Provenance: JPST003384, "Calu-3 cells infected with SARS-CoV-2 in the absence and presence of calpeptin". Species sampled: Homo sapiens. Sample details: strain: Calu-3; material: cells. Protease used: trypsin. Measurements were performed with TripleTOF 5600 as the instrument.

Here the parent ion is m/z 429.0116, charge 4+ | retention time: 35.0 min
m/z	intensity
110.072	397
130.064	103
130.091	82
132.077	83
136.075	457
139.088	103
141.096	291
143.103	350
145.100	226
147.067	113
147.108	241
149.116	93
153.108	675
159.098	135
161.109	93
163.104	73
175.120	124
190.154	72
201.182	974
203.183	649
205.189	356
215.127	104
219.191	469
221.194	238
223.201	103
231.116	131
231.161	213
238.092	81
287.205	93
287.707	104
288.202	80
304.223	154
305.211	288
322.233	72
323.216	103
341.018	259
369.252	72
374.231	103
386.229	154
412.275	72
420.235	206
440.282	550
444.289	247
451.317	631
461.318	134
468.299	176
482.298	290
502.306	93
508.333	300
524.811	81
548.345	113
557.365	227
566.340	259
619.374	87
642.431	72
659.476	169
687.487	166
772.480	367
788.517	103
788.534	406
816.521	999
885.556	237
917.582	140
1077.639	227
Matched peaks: 451.317: y1 +K(itraq8), 508.333: y2 +G, 461.318: b1 +(itraq8)-R, 231.161: b1^2, 287.707: b2^2 +L, 687.487: b3 +L, 816.521: b4 +E, 482.298: b5^2 +F, 1077.639: b6 +N, 619.374: y3-NH3, 557.365: b2-NH3, 659.476: a3, 788.534: a4, 305.211: whole tag
First choice: (itraq8)-RLLEFNQGK(itraq8) - 99%
Precursor error: -1.3 ppm
Matched intensity: 29%
Backbone bonds with an ion: 8 of 8
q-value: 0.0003
From protein: Glycine--tRNA ligase (GARS1, P41250)
Location: 310-318
Neutral mass: 1712.017 Da
Residues the ladder does not order: none